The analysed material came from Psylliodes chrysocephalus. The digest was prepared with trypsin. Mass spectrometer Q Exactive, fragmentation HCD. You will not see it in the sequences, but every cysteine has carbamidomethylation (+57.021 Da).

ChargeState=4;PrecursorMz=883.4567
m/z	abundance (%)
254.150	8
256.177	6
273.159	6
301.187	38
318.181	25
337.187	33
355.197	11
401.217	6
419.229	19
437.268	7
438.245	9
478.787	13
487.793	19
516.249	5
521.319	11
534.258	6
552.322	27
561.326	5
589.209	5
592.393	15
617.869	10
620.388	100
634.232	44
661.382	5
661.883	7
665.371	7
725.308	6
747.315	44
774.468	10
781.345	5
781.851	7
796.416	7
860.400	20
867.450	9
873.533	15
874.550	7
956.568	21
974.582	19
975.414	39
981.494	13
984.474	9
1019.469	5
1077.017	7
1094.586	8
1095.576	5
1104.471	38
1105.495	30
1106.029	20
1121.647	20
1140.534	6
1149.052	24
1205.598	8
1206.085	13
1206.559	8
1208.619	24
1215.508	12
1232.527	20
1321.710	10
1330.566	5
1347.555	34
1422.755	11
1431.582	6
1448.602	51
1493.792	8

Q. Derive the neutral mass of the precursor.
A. Subtract 1.00728 from the m/z and multiply the result by 4: 3529.798 Da.

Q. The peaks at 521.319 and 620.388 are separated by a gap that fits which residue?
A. Here the gap is 99.069, a match for valine (V) with its residue mass of 99.068.

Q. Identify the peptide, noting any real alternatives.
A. RVPPAVPGVTFLSGGQSEEEATINLNAMNLHPGK - 0.99

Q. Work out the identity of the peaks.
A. b6 (620.388), y3 (301.187), b11-H2O^2 (552.322), y11 (1208.619), y22^2 (1149.052), b10-H2O (956.568), b11 (1121.647), b10 (974.582), b10^2 (487.793), a6 (592.393), b9 (873.533), b10-H2O^2 (478.787), y9 (981.494), b5 (521.319), y13 (1422.755), int PGVT (355.197), b12^2 (617.869), y12 (1321.710), b8 (774.468), y18^2 (984.474), y4 (438.245), y8 (867.450), y23^2 (1205.598), y10 (1094.586), int VPG (254.150), y14 (1493.792), y20^2 (1077.017), y7 (796.416), b9^2 (437.268), b13^2 13C (661.883), y6 (665.371), y22-NH3^2 (1140.534), b2 (256.177), b13^2 (661.382), b11^2 (561.326)

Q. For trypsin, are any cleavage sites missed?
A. After R1; 1 in total.

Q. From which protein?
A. Fructose-bisphosphate aldolase (PSYICH_LOCUS3347, A0A9P0G9X2), residues 260 to 293.

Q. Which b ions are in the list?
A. b2, b5, b6, b8, b9, b10, b11, b12 and b13.